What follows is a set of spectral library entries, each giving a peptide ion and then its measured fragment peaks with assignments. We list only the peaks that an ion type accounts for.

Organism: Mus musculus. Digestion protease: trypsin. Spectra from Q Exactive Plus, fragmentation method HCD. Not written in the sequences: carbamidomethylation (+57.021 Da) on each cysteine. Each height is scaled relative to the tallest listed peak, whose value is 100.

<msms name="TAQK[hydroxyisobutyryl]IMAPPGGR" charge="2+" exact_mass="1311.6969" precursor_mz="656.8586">
<moz>101.071 145.098 158.092 169.097 172.108 173.093 175.120 200.103 283.141 300.228 301.151 315.205 328.224 343.198 386.213 414.235 456.282 459.269 466.244 483.269 487.292 497.272 498.261 515.285 537.286 554.307 610.356 628.371 685.347 798.432 1012.568 1123.595 1140.624</moz>
<rel_int>21 11 2 2 2 13 8 3 3 9 14 3 6 14 9 8 4 2 22 82 3 6 2 24 3 40 2 2 100 71 30 4 8</rel_int>
<label>"Imm-Q" "a2" "y1-NH3" "internal-AP" "internal-AQ-CO" "b2" "y1" "internal-AQ" "b3-H2O" "internal-K[hydroxyisobutyryl]I-CO" "b3" "internal-QK[hydroxyisobutyryl]-CO" "internal-K[hydroxyisobutyryl]I" "internal-QK[hydroxyisobutyryl]" "y4" "internal-AQK[hydroxyisobutyryl]" "internal-QK[hydroxyisobutyryl]I" "internal-K[hydroxyisobutyryl]IM" "y5-NH3" "y5" "a4" "b4-H2O" "b4-NH3" "b4" "y6-NH3" "y6" "b5-H2O" "b5" "y7" "y8" "y9" "y10-NH3" "y10"</label>
</msms>
Conf.: 90%

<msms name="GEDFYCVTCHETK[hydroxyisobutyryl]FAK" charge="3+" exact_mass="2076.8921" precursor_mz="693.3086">
<moz>102.055 110.071 120.081 129.103 130.086 133.043 136.076 147.113 159.077 187.072 200.141 201.124 217.082 218.150 227.066 232.113 235.108 245.077 260.106 263.104 283.144 284.088 302.099 311.141 324.101 365.220 427.140 473.758 553.773 579.349 604.298 653.832 680.400 733.844 809.440 815.381 946.508 1106.521 1207.575 1306.639</moz>
<rel_int>19 17 73 34 18 18 84 33 94 100 7 9 8 31 10 21 53 13 12 25 18 12 57 7 29 18 7 9 9 10 8 12 15 21 18 25 32 24 37 12</rel_int>
<label>"Imm-E" "Imm-H" "Imm-F" "y1-H2O" "y1-NH3" "Imm-C(cam)" "Imm-Y" "y1" "a2" "b2" "y2-H2O" "y2-NH3" "internal-ED-CO" "y2" "internal-ED-H2O" "internal-CV-CO" "internal-DF-CO" "internal-ED" "internal-CV" "internal-DF" "internal-FY-CO" "b3-H2O" "b3" "internal-FY" "internal-YC" "y3" "internal-CHE" "y7 2+" "y8 2+" "y4" "y9 2+" "y10 2+" "y5" "y11 2+" "y6" "y12 2+" "y7" "y8" "y9" "y10"</label>
</msms>
Conf.: 90%

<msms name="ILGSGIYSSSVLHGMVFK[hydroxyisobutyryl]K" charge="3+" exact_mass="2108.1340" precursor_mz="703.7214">
<moz>110.071 120.081 129.102 130.086 136.076 143.118 147.113 171.113 184.072 199.181 202.084 227.176 240.137 251.104 251.151 258.146 284.198 315.166 343.233 361.244 362.208 400.260 425.200 428.253 466.760 508.313 607.387 659.868 738.429 784.917 795.444 915.487 932.508 942.005 942.504 1028.572 1045.586 1144.663 1231.695 1318.728 1405.751 1568.831</moz>
<rel_int>15 17 9 10 31 12 17 6 13 100 4 31 6 5 5 8 8 17 5 30 6 11 4 4 5 17 7 7 5 13 34 4 32 5 8 4 20 8 15 11 19 12</rel_int>
<label>"Imm-H" "Imm-F" "y1-H2O" "y1-NH3" "Imm-Y" "internal-LG-CO" "y1" "internal-LG" "internal-GSG-H2O" "a2" "internal-GSG" "b2" "internal-LGS-H2O" "internal-YS" "internal-LH" "internal-LGS" "b3" "internal-LGSG" "y2-H2O" "y2" "internal-FK[hydroxyisobutyryl]" "a5" "internal-HGMV" "b5" "y7 2+" "y3" "y4" "y11 2+" "y5" "y13 2+" "y6" "y7-NH3" "y7" "y17 2+" "y17 2+ isotope" "y8-NH3" "y8" "y9" "y10" "y11" "y12" "y13"</label>
</msms>
Conf.: 90%